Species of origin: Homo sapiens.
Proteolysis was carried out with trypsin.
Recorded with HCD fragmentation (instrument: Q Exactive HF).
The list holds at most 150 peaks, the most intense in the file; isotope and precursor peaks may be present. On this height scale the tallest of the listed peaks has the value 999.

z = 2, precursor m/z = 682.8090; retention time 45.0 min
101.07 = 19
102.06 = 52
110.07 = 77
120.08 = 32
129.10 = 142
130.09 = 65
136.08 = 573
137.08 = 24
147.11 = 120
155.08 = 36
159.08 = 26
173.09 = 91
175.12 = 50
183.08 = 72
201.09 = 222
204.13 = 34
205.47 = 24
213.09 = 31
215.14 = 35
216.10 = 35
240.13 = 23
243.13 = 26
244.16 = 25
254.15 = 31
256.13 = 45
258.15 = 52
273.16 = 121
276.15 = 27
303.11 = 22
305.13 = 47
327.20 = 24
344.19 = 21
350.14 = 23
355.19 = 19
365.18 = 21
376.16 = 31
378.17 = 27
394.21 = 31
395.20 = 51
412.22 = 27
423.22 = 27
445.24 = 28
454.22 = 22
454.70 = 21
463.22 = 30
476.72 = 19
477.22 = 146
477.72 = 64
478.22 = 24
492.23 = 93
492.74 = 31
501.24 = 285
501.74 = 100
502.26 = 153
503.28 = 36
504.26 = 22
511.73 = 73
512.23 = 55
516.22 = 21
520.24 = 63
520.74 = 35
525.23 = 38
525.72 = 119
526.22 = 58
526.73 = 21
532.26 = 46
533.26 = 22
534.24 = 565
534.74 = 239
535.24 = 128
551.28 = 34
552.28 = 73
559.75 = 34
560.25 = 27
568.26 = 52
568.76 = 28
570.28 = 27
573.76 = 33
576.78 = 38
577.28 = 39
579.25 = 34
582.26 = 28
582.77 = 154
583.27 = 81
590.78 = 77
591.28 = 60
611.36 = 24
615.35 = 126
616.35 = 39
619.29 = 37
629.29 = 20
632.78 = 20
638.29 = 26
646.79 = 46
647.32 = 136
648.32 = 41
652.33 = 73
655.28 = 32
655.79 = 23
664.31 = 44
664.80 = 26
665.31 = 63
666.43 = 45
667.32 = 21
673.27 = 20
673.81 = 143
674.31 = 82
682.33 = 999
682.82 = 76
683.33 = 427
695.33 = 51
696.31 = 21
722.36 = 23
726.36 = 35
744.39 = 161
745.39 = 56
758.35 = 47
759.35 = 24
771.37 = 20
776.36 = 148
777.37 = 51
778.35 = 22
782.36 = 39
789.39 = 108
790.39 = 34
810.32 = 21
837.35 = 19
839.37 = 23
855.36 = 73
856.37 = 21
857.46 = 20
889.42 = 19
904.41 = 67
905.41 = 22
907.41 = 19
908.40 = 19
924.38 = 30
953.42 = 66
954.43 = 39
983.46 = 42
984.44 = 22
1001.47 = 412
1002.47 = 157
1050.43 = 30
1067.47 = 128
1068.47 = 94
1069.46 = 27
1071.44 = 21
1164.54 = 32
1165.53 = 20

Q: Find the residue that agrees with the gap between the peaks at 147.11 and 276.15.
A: Taking the difference yields 129.04, in agreement with glutamate (E), residue mass 129.04.

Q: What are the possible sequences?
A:
1. EAYPDHTQFEK (prob. 99%)

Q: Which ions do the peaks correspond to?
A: Imm-Y at 136.08, y8 at 1001.47, y8²⁺ at 501.24, b2 at 201.09, y8 M+1 at 1002.47, y9²⁺ at 582.77, parent-H2O²⁺ at 673.81, y1-H2O at 129.10, y1 at 147.11, y6 at 789.39, y8²⁺ M+1 at 501.74, y8-H2O²⁺ at 492.23, a2 at 173.09, parent-H2O²⁺ M+1 at 674.31, y9²⁺ M+1 at 583.27, Imm-H at 110.07, y5 at 652.33, b2-H2O at 183.08, y7 at 904.41, y1-NH3 at 130.09, y2-H2O at 258.15, a1 at 102.06, y6²⁺ at 395.20, y8-H2O at 983.46, PDHTQ internal at 579.25, y4 at 551.28, y6 M+1 at 790.39, y9-H2O²⁺ at 573.76, y9 at 1164.54, Imm-F at 120.08, y8-H2O²⁺ M+1 at 492.74, PD internal at 213.09, b8-H2O at 924.38, y2 at 276.15, Imm-Y M+1 at 137.08, PDH internal at 350.14, y8-NH3 at 984.44, y6-H2O at 771.37, Imm-Q at 101.07

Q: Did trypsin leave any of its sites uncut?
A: None.

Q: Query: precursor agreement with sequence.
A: The error is -0.7 ppm relative to the theoretical m/z of 682.8095.

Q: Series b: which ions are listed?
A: b2.

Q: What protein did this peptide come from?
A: Thymocyte nuclear protein 1 (THYN1, Q9P016), residues 132 to 142.